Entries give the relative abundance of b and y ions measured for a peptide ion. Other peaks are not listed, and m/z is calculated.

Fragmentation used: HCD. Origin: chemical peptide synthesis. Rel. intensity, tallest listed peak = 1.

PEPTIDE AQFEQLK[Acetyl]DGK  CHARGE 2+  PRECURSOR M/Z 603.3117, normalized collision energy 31
BEGIN PEAKS
147.113	0.050 y1
200.103	0.640 b2
204.134	0.130 y2
319.161	0.150 y3
347.171	0.080 b3
365.708	0.010 y6++
476.214	0.010 b4
489.267	0.320 y4
503.764	0.020 y8++
602.351	0.230 y5
730.409	0.240 y6
859.452	0.340 y7
1006.520	1.000 y8
END PEAKS

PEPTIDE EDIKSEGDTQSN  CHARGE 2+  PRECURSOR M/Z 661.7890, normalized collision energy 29
BEGIN PEAKS
133.061	0.590 y1
220.093	1.000 y2
245.077	0.620 b2
348.151	0.140 y3
358.161	0.130 b3
488.217	0.170 b9++
552.246	0.280 b10++
595.762	0.480 b11++
702.330	0.310 b6
759.352	0.210 b7
874.379	0.610 b8
965.417	0.320 y9
975.427	0.460 b9
1078.501	0.120 y10
1103.485	0.450 b10
1190.517	0.150 b11
END PEAKS

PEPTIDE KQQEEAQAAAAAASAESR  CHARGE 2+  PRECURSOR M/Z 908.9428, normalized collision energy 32
BEGIN PEAKS
175.119	0.110 y1
257.161	0.210 b2
262.151	0.380 y2
385.219	0.150 b3
391.194	0.070 y3
462.231	0.080 y4
514.262	0.130 b4
528.259	0.020 b10++
549.263	0.280 y5
620.300	0.330 y6
643.305	0.170 b5
691.337	0.420 y7
714.342	0.220 b6
762.374	0.560 y8
780.866	0.030 y16++
833.411	0.650 y9
842.400	0.180 b7
844.895	0.080 y17++
904.448	0.940 y10
913.437	0.190 b8
975.485	1.000 y11
984.474	0.160 b9
1055.512	0.140 b10
1103.544	0.690 y12
1126.549	0.100 b11
1174.581	0.780 y13
1197.586	0.070 b12
1268.623	0.070 b13
1303.624	0.480 y14
1355.655	0.020 b14
1426.692	0.020 b15
1432.666	0.410 y15
1555.735	0.050 b16
1560.725	0.510 y16
1688.783	0.090 y17
END PEAKS

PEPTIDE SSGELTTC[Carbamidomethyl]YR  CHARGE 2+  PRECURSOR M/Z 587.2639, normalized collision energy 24
BEGIN PEAKS
175.071	0.180 b2
232.093	0.050 b3
338.182	0.060 y2
361.135	0.330 b4
407.200	0.040 y6++
474.219	0.190 b5
498.213	0.150 y3
500.232	0.090 y8++
543.748	0.050 y9++
575.267	0.060 b6
599.261	0.480 y4
700.308	1.000 y5
813.392	0.650 y6
942.435	0.090 y7
999.456	0.340 y8
END PEAKS

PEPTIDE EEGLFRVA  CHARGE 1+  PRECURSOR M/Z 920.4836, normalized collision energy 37
BEGIN PEAKS
259.092	0.210 b2
316.114	1.000 b3
345.224	0.250 y3
429.198	0.300 b4
492.293	0.160 y4
662.398	0.770 y6
732.367	0.740 b6
791.441	0.500 y7
END PEAKS